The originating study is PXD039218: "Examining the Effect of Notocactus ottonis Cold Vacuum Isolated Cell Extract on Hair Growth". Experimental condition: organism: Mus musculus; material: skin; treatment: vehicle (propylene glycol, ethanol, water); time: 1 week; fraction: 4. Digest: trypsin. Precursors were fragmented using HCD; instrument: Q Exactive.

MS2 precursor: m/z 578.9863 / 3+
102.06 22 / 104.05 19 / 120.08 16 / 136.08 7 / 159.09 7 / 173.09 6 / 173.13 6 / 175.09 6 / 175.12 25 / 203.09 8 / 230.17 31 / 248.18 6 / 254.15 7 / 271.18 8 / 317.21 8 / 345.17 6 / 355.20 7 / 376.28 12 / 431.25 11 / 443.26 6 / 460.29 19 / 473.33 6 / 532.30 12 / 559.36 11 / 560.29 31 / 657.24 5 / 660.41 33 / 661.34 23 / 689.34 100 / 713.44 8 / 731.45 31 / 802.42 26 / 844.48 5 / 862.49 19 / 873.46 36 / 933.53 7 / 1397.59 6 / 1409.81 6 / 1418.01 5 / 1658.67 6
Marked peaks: 102.06 Imm-E | 104.05 Imm-M | 173.09 int AT | 175.09 int AM-CO | 175.12 y_1 | 203.09 int AM | 230.17 tag ion | 271.18 y_2-NH3 | 317.21 b_1 | 431.25 b_2 | 443.26 y_4-NH3 | 460.29 y_4 | 532.30 a_3 | 559.36 y_5 | 560.29 b_3 | 660.41 y_6 | 661.34 a_4 | 689.34 b_4 | 713.44 y_7-H2O | 731.45 y_7 | 802.42 b_5 | 844.48 y_8-H2O | 862.49 y_8 | 873.46 b_6 | 933.53 y_9
Peptide candidates:
- (+229.16)-SNEEIAMATVTALR 0.99
Modified residues: a TMT 6/10/11-plex tag on the N-terminus; Theoretical neutral mass: 1733.9185 Da; Error: +10.7 ppm; Bond coverage: 11 of 13; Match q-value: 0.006; Neutral mass: 1733.937 Da; Termini: one end was not made by the enzyme